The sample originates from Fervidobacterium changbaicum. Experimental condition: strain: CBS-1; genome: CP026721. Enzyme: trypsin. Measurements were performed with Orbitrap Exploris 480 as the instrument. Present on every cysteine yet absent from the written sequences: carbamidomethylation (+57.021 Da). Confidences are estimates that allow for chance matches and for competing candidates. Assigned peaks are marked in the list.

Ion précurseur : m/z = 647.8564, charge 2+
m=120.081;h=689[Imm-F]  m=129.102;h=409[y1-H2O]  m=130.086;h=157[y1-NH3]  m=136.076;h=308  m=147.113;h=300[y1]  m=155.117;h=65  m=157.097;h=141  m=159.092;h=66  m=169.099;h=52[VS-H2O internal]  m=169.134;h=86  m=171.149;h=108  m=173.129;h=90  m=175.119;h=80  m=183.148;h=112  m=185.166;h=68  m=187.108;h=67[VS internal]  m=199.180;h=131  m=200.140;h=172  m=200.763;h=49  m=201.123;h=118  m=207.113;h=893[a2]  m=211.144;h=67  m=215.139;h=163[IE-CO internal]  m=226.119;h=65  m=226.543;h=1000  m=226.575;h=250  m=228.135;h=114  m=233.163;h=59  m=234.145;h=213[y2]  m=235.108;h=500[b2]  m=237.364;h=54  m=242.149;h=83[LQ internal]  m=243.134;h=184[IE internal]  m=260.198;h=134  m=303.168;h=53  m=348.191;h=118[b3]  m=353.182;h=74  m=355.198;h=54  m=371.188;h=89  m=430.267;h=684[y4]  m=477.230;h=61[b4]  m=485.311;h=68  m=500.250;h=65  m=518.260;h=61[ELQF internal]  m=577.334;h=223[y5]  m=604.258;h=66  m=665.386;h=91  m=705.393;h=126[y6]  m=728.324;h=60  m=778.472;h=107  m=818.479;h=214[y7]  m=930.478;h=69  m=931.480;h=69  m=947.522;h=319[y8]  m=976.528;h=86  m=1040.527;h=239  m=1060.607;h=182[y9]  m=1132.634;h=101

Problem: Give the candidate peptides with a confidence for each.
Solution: SFIELQFPVSK
Reliability: very high, 99%

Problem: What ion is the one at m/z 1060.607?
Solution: The ion observed at m/z 1060.607 is y9. It represents the last 9 residues (IELQFPVSK), charge 1+.

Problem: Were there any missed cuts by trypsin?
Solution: No site was missed.

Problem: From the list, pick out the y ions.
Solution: y1, y2, y4, y5, y6, y7, y8 and y9.